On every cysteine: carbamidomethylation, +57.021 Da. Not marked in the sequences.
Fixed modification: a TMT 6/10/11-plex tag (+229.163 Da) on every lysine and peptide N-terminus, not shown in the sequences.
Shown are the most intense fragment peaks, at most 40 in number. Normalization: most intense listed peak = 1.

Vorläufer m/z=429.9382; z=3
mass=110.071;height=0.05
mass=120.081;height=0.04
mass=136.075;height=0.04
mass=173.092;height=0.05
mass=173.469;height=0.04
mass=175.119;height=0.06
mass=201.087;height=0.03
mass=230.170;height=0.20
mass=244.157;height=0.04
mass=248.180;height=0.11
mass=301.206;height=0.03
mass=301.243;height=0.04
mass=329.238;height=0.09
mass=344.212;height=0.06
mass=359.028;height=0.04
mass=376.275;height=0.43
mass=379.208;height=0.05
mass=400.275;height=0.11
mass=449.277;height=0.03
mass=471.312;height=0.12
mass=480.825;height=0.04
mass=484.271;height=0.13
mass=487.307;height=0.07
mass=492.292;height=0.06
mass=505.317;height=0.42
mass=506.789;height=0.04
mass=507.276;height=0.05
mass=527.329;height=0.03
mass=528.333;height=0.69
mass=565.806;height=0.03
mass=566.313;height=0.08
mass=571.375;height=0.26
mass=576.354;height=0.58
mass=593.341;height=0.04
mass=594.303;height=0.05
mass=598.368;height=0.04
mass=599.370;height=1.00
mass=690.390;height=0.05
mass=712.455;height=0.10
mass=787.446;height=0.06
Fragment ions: [(376.275, "y_1 +K"), (505.317, "y_2 +E"), (576.354, "y_3 +A"), (329.238, "b_1 +V"), (400.275, "b_2 +A"), (471.312, "b_3 +A"), (528.333, "b_4 +G"), (599.370, "b_5 +A"), (712.455, "b_6 +I"), (487.307, "y_2-H2O"), (244.157, "y_2-H2O 2+"), (301.243, "a_1"), (571.375, "a_5"), (173.092, "int AE-CO"), (201.087, "int AE"), (230.170, "tag ion")]
Call: VAAGAIAEK - 0.99
Calculated mass: 1286.7964 Da | Mass error: -2.8 ppm | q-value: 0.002 | Order taken from the database: none

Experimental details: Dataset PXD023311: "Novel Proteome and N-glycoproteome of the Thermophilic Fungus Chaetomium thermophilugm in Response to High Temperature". The sample material stems from Thermochaetoides thermophila. Recorded for this sample: strain: CGMCC 3.17990; material: mycelium; medium: CCM medium; time: 3 days growth; temperature: 30, 50 and 55 °C mixed in one TMT set; fraction: 4. The peptides result from digestion with trypsin. Spectra from Q Exactive Plus, fragmentation method HCD.